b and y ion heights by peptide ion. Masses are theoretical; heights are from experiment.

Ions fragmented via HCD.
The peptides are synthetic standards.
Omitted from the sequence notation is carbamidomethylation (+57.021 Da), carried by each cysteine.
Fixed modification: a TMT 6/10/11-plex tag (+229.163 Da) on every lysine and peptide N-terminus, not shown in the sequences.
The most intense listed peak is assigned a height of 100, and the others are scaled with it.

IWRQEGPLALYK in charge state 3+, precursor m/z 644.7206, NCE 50
343.254 [100][b(1)] 376.276 [70][y(1)] 407.250 [6][b(4)^2] 471.772 [19][b(5)^2]
500.282 [23][b(6)^2] 529.334 [44][b(2)] 539.339 [62][y(2)] 548.809 [33][b(7)^2]
605.351 [17][b(8)^2] 640.869 [5][b(9)^2] 652.423 [21][y(3)] 685.435 [28][b(3)]
723.460 [17][y(4)] 813.493 [3][b(4)] 836.544 [4][y(5)] 933.597 [2][y(6)]
942.536 [10][b(5)] 990.619 [2][y(7)] 999.557 [10][b(6)] 1096.610 [7][b(7)]
1209.694 [7][b(8)] 1280.731 [2][b(9)]

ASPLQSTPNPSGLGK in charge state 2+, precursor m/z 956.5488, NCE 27
301.207 [41][b(1)] 376.276 [25][y(1)] 388.239 [100][b(2)] 433.297 [57][y(2)]
485.292 [2][b(3)] 499.795 [3][y(8)^2] 546.381 [11][y(3)] 550.319 [2][y(9)^2]
598.376 [29][b(4)] 603.403 [24][y(4)] 657.864 [2][y(11)^2] 690.435 [4][y(5)]
726.435 [40][b(5)] 762.933 [29][y(13)^2] 787.488 [62][y(6)] 806.449 [25][y(14)^2]
813.467 [27][b(6)] 901.530 [5][y(7)] 914.514 [70][b(7)] 998.583 [85][y(8)]
1099.631 [14][y(9)] 1125.610 [20][b(9)] 1186.663 [17][y(10)] 1314.721 [5][y(11)]
1366.716 [3][b(12)] 1427.806 [1][y(12)] 1611.890 [2][y(14)]

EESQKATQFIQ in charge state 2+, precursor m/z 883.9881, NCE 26
147.076 [3][y(1)] 260.160 [3][y(2)] 359.213 [2][b(1)] 407.229 [2][y(3)]
488.255 [4][b(2)] 530.806 [3][b(5)^2] 566.324 [3][b(6)^2] 616.848 [5][b(7)^2]
680.877 [23][b(8)^2] 703.346 [2][b(4)] 754.411 [55][b(9)^2] 810.953 [100][b(10)^2]
1060.604 [2][b(5)] 1064.630 [1][y(7)] 1131.641 [1][b(6)] 1279.721 [2][y(9)]

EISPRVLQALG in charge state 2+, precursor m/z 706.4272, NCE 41
189.123 [12][y(2)] 260.160 [2][y(3)] 359.213 [69][b(1)] 388.219 [1][y(4)]
406.745 [38][b(5)^2] 456.279 [4][b(6)^2] 472.297 [41][b(2)] 512.821 [11][b(7)^2]
559.329 [100][b(3)] 576.851 [48][b(8)^2] 612.369 [25][b(9)^2] 668.911 [9][b(10)^2]
756.473 [2][y(7)] 812.483 [3][b(5)] 853.525 [31][y(8)] 911.551 [3][b(6)]
940.557 [26][y(9)] 1024.635 [6][b(7)] 1053.641 [54][y(10)] 1152.694 [12][b(8)]
1223.731 [6][b(9)]

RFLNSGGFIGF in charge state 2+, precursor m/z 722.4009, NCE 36
166.086 [34][y(1)] 223.108 [30][y(2)] 336.192 [5][y(3)] 386.271 [8][b(1)]
424.253 [3][b(5)^2] 452.764 [13][b(6)^2] 481.274 [84][b(7)^2] 533.340 [4][b(2)]
554.809 [100][b(8)^2] 611.351 [18][b(9)^2] 639.861 [21][b(10)^2] 646.424 [4][b(3)]
760.467 [9][b(4)] 904.520 [7][b(6)] 961.542 [84][b(7)] 1108.610 [75][b(8)]
1221.694 [7][b(9)] 1278.716 [5][b(10)]

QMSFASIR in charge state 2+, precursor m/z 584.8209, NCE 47
175.119 [100][y(1)] 288.203 [8][y(2)] 358.229 [46][b(1)] 375.235 [4][y(3)]
446.272 [13][y(4)] 489.269 [18][b(2)] 576.301 [39][b(3)] 593.341 [3][y(5)]
680.373 [4][y(6)] 723.370 [21][b(4)] 794.407 [10][b(5)] 811.413 [5][y(7)]
881.439 [3][b(6)]

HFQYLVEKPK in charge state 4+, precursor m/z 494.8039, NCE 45
184.118 [7][b(1)^2] 237.168 [2][y(2)^2] 257.652 [4][b(2)^2] 321.682 [28][b(3)^2]
367.229 [100][b(1)] 376.276 [18][y(1)] 403.213 [2][b(4)^2] 415.797 [12][y(3)^2]
473.328 [57][y(2)] 480.318 [16][y(4)^2] 488.306 [2][y(8)^3] 514.298 [42][b(2)]
529.852 [22][y(5)^2] 586.394 [13][y(6)^2] 642.356 [31][b(3)] 667.926 [2][y(7)^2]
805.419 [5][b(4)] 830.586 [1][y(3)] 918.503 [1][b(5)] 959.629 [1][y(4)]

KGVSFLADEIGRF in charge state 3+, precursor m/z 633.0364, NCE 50
166.086 [27][y(1)] 294.218 [17][b(1)^2] 322.187 [9][y(2)] 322.728 [41][b(2)^2]
372.263 [54][b(3)^2] 379.209 [17][y(3)] 415.779 [100][b(4)^2] 489.313 [73][b(5)^2]
492.293 [35][y(4)] 545.855 [27][b(6)^2] 581.373 [9][b(7)^2] 587.428 [13][b(1)]
621.336 [44][y(5)] 638.887 [42][b(8)^2] 644.450 [14][b(2)] 703.408 [2][b(9)^2]
736.362 [8][y(6)] 743.518 [7][b(3)] 807.400 [11][y(7)] 830.550 [10][b(4)]
920.484 [8][y(8)] 977.618 [4][b(5)] 1067.552 [4][y(9)] 1154.584 [3][y(10)]
1276.767 [3][b(8)]

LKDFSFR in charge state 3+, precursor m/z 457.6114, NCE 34
175.119 [41][y(1)] 322.187 [3][y(2)] 343.254 [5][b(1)] 350.760 [6][b(2)^2]
408.273 [100][b(3)^2] 409.219 [3][y(3)] 481.807 [22][b(4)^2] 514.790 [11][y(6)^2]
525.323 [50][b(5)^2] 556.288 [39][y(4)] 598.858 [22][b(6)^2] 671.315 [3][y(5)]

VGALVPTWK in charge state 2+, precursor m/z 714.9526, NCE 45
329.239 [21][b(1)] 376.276 [28][y(1)] 386.260 [37][b(2)] 457.297 [100][b(3)]
562.355 [22][y(2)] 570.381 [68][b(4)] 663.403 [8][y(3)] 669.450 [18][b(5)]
760.456 [38][y(4)] 859.524 [3][y(5)]

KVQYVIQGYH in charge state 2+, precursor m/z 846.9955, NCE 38
156.077 [100][y(1)] 319.140 [12][y(2)] 376.162 [15][y(3)] 504.220 [3][y(4)]
538.847 [58][b(5)^2] 587.428 [28][b(1)] 595.389 [23][b(6)^2] 617.304 [3][y(5)]
659.418 [15][b(7)^2] 686.497 [12][b(2)] 687.929 [10][b(8)^2] 769.461 [1][b(9)^2]
814.555 [25][b(3)] 977.618 [30][b(4)] 1076.687 [23][b(5)] 1189.771 [10][b(6)]
1317.829 [5][b(7)] 1374.851 [3][b(8)]

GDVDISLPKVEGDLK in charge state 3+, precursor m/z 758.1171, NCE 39
287.192 [6][b(1)] 376.276 [44][y(1)] 402.219 [50][b(2)] 489.360 [51][y(2)]
501.287 [11][b(3)] 604.387 [5][y(3)] 616.314 [100][b(4)] 661.408 [19][y(4)]
672.419 [27][y(8)^2] 692.416 [11][b(9)^2] 728.961 [3][y(9)^2] 729.398 [19][b(5)]
741.950 [3][b(10)^2] 790.451 [22][y(5)] 806.472 [3][b(11)^2] 816.430 [45][b(6)]
829.019 [6][y(11)^2] 886.532 [3][y(12)^2] 889.519 [17][y(6)] 892.496 [13][b(13)^2]
929.514 [20][b(7)] 1026.567 [2][b(8)] 1343.830 [12][y(8)] 1543.946 [3][y(10)]